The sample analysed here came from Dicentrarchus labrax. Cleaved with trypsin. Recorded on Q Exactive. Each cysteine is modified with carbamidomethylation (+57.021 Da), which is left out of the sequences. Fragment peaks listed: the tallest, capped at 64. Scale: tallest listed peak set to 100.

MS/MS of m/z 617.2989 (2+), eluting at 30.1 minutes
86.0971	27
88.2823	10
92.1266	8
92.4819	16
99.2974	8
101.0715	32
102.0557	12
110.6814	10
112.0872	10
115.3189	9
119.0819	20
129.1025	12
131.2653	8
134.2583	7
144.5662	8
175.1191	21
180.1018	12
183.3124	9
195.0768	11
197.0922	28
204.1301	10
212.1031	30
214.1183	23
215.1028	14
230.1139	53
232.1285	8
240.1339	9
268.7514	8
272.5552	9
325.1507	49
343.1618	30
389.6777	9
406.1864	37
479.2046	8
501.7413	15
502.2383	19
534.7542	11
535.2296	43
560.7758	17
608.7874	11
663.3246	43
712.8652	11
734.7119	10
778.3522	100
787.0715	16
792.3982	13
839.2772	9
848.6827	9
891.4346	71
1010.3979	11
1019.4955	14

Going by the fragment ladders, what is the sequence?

Precursor m/z 617.2989 at 2+ works out to 1232.583 Da neutral mass.

y series, reading in from the C-terminus, initial value water plus a proton (19.018):
y1 175.1191: +156.1013 = R
y3 406.1864: +231.0673 = maybe A + C(+57.02); order not shown
y4 535.2296: +129.0432 = E
y5 663.3246: +128.0950 = K
y6 778.3522: +115.0276 = D
y7 891.4346: +113.0824 = L/I
y8 1019.4955: +128.0609 = Q
Subtract the last y ion from the whole peptide (MH+): 214.10 = maybe D + V; order not shown

The b series is read from the N-terminus and starts from a proton (1.007):
b2 215.1028: +214.0955 = maybe D + V; order not shown
b3 343.1618: +128.0590 = Q

These steps get as far as (214.0955 Da)QLDKE(231.0673 Da)R, leaving the gaps open. L stands for leucine or isoleucine, which have the same mass.

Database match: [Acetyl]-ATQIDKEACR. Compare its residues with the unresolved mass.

214.0955: [Acetyl]-AT, 214.095 by calculation
231.0673: AC[Carbamidomethyl], 231.068 by calculation
Peptide mass: 1232.582 Da (calculated).

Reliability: 0.99
Labelled peaks: {"175.1191": "y1", "406.1864": "y3", "535.2296": "y4", "663.3246": "y5", "778.3522": "y6", "389.6777": "y6 2+", "891.4346": "y7", "1019.4955": "y8", "560.7758": "y9 2+", "215.1028": "b2", "343.1618": "b3", "501.7413": "y8-NH3 2+", "197.0922": "b2-H2O", "325.1507": "b3-H2O", "608.7874": "p-NH3 2+", "212.1031": "TQ-H2O internal", "230.1139": "TQ internal", "86.0971": "imm(L/I)", "101.0715": "imm(Q)", "102.0557": "imm(E)", "112.0872": "imm(R-NH3)"}